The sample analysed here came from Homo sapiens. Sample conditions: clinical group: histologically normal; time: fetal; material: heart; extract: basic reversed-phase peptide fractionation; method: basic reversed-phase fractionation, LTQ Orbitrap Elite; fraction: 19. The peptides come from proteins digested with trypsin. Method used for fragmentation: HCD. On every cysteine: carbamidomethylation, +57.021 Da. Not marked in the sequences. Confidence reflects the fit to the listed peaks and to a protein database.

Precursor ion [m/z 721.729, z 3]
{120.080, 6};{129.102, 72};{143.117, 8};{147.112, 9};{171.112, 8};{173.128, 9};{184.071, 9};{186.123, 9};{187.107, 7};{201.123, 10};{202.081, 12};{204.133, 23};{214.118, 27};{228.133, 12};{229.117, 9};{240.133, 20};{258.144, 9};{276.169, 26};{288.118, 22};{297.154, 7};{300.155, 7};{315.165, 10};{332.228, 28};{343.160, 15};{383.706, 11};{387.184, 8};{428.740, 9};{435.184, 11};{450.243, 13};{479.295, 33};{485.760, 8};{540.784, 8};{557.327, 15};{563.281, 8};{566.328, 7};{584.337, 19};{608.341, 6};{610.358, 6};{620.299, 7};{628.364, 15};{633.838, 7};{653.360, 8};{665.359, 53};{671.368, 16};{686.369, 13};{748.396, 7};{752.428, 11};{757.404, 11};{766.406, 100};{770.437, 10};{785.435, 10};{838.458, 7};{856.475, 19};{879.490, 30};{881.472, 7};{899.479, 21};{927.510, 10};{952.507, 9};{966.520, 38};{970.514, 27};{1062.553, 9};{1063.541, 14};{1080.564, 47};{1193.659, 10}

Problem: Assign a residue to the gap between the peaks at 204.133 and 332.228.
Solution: The interval measures 128.095 and matches lysine (K), residue mass 128.095.

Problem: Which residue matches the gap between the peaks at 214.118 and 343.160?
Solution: The step is 129.042; glutamate (E) has residue mass 129.043 and matches it.

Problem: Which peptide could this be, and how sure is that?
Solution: [Carbamyl]-AVEKLSVEALNSLTGEFKGK [very high]

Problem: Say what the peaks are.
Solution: 766.406 y7, 129.102 y1-H2O, 665.359 y6, 1080.564 y10, 966.520 y9, 479.295 y4, 879.490 y8, 332.228 y3, 214.118 b2, 970.514 b9, 276.169 FK internal, 204.133 y2, 288.118 TGE internal, 899.479 b8, 240.133 EK-H2O internal, 584.337 b5, 671.368 b6, 343.160 b3, 1063.541 y10-NH3, 450.243 b8^2+, 202.081 NS internal, 228.133 LN internal, 383.706 y7^2+, 435.184 TGEF internal, 752.428 b7-H2O, 315.165 a3, 770.437 b7, 201.123 LS internal, 1062.553 y10-H2O, 229.117 VE internal, 952.507 b9-H2O, 147.112 y1, 173.128 LS-CO internal, 186.123 a2, 258.144 EK internal, 184.071 NS-H2O internal, 485.760 b9^2+, 540.784 y10^2+, 387.184 SVEA internal, 653.360 b6-H2O, 566.328 b5-H2O, 881.472 b8-H2O, 187.107 y2-NH3, 748.396 y7-H2O, 300.155 VEA internal, 633.838 b12-H2O^2+, 608.341 y5, 120.080 Imm-F

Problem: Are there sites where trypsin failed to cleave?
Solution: Number missed: 2, directly after K4 and K18.

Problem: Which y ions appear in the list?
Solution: y1, y2, y3, y4, y5, y6, y7, y8, y9 and y10.

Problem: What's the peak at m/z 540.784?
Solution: m/z 540.784 is due to y10^2+, that is, the last 10 residues (NSLTGEFKGK), charge 2+.

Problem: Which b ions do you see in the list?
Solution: b2, b3, b5, b6, b7, b8 and b9.